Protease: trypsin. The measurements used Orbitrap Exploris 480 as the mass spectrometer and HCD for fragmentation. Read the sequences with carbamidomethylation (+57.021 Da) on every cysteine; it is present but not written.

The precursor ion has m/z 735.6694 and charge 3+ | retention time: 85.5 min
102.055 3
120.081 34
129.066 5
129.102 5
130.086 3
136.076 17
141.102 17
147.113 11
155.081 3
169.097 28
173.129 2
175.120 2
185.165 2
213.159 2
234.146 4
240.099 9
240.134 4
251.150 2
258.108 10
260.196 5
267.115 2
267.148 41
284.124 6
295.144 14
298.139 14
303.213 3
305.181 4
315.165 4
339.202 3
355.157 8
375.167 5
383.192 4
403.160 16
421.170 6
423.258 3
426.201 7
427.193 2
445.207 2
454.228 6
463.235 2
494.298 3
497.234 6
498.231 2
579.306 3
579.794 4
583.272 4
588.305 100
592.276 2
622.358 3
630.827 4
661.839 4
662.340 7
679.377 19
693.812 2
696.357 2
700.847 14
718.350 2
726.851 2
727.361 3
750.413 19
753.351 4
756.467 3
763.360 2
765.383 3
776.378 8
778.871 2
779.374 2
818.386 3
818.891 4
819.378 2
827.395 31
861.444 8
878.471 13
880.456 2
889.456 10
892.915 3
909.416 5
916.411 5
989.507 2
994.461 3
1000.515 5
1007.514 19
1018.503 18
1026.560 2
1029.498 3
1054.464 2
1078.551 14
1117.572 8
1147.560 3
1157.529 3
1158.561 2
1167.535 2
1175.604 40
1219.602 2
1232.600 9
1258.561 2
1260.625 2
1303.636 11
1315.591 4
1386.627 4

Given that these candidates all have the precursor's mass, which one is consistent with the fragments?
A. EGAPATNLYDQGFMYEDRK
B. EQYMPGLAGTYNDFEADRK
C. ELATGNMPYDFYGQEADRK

B fits best.

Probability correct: 99%
Annotated peaks: 102.055 -> a(1) | 120.081 -> F immonium | 129.102 -> y(1)-H2O | 130.086 -> y(1)-NH3 | 136.076 -> Y immonium | 147.113 -> y(1) | 240.099 -> b(2)-H2O | 258.108 -> b(2) | 303.213 -> y(2) | 339.202 -> PGLA internal | 383.192 -> y(6)++ | 403.160 -> b(3)-H2O | 421.170 -> b(3) | 693.812 -> y(12)++ | 765.383 -> y(6) | 778.871 -> y(14)++ | 779.374 -> y(14)++ isotope | 818.386 -> y(15)-H2O++ | 818.891 -> y(15)-NH3++ | 819.378 -> b(7) | 827.395 -> y(15)++ | 892.915 -> y(16)++ | 994.461 -> y(8) | 1157.529 -> y(9) | 1258.561 -> y(10) | 1315.591 -> y(11) | 1386.627 -> y(12)
Likely interfering peptide: FFPAEQAGGAAYLK (2+), giving 260.196 -> y(2) | 295.144 -> b(2) | 423.258 -> y(3) | 463.235 -> b(4) | 494.298 -> y(4) | 592.276 -> b(5) | 622.358 -> y(6) | 679.377 -> y(7) | 750.413 -> y(8) | 878.471 -> y(9) | 1007.514 -> y(10) | 1078.551 -> y(11) | 1175.604 -> y(12)